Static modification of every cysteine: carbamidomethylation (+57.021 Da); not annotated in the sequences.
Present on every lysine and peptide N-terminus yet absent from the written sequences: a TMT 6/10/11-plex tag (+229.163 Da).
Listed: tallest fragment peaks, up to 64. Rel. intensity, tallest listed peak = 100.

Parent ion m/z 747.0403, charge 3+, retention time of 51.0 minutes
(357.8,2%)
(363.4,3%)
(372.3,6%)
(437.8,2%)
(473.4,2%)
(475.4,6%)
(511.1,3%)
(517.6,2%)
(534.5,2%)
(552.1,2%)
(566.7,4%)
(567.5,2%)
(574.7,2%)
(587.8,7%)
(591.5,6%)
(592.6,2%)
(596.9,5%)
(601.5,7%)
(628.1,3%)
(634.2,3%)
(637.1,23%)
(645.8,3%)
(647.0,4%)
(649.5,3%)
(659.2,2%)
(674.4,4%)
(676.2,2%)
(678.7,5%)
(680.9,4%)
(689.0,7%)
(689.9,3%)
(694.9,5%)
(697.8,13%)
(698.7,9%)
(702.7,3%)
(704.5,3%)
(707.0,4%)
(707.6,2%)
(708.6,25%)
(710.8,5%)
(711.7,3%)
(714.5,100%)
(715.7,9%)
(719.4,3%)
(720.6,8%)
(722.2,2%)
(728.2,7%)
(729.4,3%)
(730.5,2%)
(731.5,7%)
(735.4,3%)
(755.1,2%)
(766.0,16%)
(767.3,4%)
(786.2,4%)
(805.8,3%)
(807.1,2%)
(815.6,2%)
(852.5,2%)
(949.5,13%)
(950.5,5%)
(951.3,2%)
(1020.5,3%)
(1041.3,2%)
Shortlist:
- KSS(+79.97)MCSAPSSSGSAK - leaning
- KS(+79.97)SMCSAPSSSGSAK - doubtful
Same sequence; the site is what is uncertain.
Fragment ions under the best match: 534.5 y(3), 591.5 y(4), 592.6 y(4) 13C, 637.1 b(7)-H2O²⁺, 678.7 y(5), 689.0 b(9)-H3PO4²⁺, 714.5 p-H3PO4³⁺, 949.5 y(8), 950.5 y(8) 13C

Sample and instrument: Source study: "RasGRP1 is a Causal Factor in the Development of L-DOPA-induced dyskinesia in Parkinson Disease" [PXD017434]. Organism: Mus musculus. Striatum lysed in RIPA, acetone precipitated, reduced/alkylated, trypsin digested, TMT labelled and pooled; phosphopeptides enriched with Fe-NTA; nanoLC on PepMap C18 (240 min gradient), Orbitrap Fusion SPS-MS3. Sample details: material: striatum; treatment: L-DOPA; extract: phosphopeptide enrichment (Fe-NTA). Proteins were subjected to digestion with trypsin. Mass spectrometer: Orbitrap Fusion. Fragmentation method: CID. Low-resolution MS/MS; allow 0.5 m/z on fragment masses.